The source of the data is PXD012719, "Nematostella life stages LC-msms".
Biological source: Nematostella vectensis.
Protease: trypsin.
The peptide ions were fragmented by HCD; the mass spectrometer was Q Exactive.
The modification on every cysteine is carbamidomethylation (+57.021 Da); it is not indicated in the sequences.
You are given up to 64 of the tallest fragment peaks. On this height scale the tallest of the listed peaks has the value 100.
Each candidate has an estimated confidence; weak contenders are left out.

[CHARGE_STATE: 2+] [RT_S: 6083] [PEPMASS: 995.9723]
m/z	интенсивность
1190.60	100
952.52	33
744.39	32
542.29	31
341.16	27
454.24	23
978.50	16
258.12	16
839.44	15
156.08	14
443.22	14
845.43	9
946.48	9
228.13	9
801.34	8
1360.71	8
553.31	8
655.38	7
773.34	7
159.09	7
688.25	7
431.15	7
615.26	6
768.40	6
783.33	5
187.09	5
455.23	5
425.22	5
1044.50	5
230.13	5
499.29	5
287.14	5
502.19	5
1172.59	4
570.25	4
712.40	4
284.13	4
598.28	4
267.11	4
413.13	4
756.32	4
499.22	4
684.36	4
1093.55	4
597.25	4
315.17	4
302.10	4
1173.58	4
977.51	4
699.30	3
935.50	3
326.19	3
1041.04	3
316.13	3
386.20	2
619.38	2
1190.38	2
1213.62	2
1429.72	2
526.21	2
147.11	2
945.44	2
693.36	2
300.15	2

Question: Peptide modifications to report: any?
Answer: No.

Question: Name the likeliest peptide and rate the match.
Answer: AWEDEGLPFTTPSNEAVK, probability 0.99

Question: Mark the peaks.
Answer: [(147.11, "y1+"), (744.39, "y7+"), (845.43, "y8+"), (946.48, "y9+"), (1093.55, "y10+"), (1190.60, "y11+"), (1360.71, "y13+"), (258.12, "b2+"), (502.19, "b4+"), (688.25, "b6+"), (801.34, "b7+"), (542.29, "y5-H2O+"), (1172.59, "y11-H2O+"), (1173.58, "y11-NH3+"), (783.33, "b7-H2O+"), (230.13, "a2+"), (773.34, "a7+"), (300.15, "internal EGL"), (302.10, "internal DEG"), (431.15, "internal WED"), (499.22, "internal PSNEA"), (598.28, "internal PSNEAV"), (159.09, "Imm-W")]

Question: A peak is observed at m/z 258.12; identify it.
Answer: Assignment for m/z 258.12: b2+, i.e. the first 2 residues (AW), charge 1+.